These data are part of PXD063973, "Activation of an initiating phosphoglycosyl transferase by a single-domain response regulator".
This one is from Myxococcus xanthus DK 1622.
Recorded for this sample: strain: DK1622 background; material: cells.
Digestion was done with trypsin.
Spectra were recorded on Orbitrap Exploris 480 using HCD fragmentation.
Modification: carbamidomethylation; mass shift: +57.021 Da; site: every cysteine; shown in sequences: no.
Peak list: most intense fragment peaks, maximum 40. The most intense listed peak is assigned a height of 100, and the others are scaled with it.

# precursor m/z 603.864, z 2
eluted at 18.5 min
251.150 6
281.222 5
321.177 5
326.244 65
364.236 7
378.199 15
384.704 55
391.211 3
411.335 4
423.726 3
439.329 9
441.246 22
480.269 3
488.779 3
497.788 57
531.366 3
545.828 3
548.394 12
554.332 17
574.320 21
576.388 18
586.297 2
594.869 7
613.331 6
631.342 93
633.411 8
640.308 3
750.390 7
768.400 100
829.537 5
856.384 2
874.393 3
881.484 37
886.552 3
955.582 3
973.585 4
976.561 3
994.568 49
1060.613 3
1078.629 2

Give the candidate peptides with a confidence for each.
VILLHGPVGSSK
Posterior probability: 0.99

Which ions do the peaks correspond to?
321.177: y3
378.199: y4
574.320: y6
631.342: y7
768.400: y8
384.704: y8 2+
881.484: y9
441.246: y9 2+
994.568: y10
497.788: y10 2+
554.332: y11 2+
326.244: b3
439.329: b4
576.388: b5
633.411: b6
829.537: b8
886.552: b9
973.585: b10
1060.613: b11
613.331: y7-H2O
750.390: y8-H2O
976.561: y10-H2O
488.779: y10-H2O 2+
955.582: b10-H2O
411.335: a4
548.394: a5
251.150: LH internal
364.236: LLH internal
391.211: HGPV internal

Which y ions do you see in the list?
y3, y4, y6, y7, y8, y9, y10 and y11.

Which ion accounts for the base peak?
m/z: 768.400 | Ion: y8 | Description: the last 8 residues (HGPVGSSK), charge 1+